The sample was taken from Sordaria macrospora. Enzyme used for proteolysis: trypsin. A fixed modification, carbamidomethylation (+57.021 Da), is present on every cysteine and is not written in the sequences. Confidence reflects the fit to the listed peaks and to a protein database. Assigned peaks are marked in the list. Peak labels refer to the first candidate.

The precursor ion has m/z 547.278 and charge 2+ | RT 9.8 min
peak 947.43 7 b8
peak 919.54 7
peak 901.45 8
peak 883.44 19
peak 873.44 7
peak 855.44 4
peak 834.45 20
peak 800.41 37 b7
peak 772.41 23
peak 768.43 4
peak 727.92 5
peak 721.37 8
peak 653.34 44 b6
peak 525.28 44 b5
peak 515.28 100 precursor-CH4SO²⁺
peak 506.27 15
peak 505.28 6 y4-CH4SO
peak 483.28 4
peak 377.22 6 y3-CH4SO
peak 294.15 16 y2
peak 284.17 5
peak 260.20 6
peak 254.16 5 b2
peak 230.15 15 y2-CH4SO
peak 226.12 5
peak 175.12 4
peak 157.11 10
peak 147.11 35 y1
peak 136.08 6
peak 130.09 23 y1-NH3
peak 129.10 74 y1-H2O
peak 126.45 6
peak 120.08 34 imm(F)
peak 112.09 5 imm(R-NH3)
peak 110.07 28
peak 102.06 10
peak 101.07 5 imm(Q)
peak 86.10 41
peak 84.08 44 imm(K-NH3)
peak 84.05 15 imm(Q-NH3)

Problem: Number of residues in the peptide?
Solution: 9 amino acid residues.

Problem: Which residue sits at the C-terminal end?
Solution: That is lysine (K).

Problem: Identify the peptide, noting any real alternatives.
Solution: RPGVDQFM(ox)K [99%]